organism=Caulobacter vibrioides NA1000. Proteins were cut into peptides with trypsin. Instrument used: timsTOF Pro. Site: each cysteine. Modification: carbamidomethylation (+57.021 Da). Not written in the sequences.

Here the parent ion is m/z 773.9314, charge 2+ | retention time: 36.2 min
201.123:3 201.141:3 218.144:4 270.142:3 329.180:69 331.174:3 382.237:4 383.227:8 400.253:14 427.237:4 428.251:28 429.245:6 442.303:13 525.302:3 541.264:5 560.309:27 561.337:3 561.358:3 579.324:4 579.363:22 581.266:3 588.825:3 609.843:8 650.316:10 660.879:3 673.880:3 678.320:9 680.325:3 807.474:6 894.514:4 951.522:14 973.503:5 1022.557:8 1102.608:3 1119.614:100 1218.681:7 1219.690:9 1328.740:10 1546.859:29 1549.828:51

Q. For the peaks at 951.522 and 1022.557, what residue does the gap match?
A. The peaks are 71.035 apart, matching alanine (A) with residue mass 71.037.

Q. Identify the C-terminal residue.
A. Lysine (K)

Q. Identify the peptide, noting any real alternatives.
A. SLQVPAGSLDHPVVK (prob. 99%)

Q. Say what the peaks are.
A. y_4 at 442.30, y_5 +H at 579.36, y_7 +LD at 807.47, y_8 +S at 894.51, y_9 +G at 951.52, y_10 +A at 1022.56, y_11 +P at 1119.61, y_11^2 at 560.31, y_12 +V at 1218.68, y_12^2 at 609.84, y_13^2 +Q at 673.88, b_2 +SL at 201.12, b_3 +Q at 329.18, b_4 +V at 428.25, b_5 +P at 525.30, y_13-H2O at 1328.74, a_4 at 400.25, precursor at 1546.86, int(PAGSLD) at 541.26, y_12 13C at 1219.69

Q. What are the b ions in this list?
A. b2, b3, b4 and b5.

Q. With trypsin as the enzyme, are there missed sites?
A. There are none.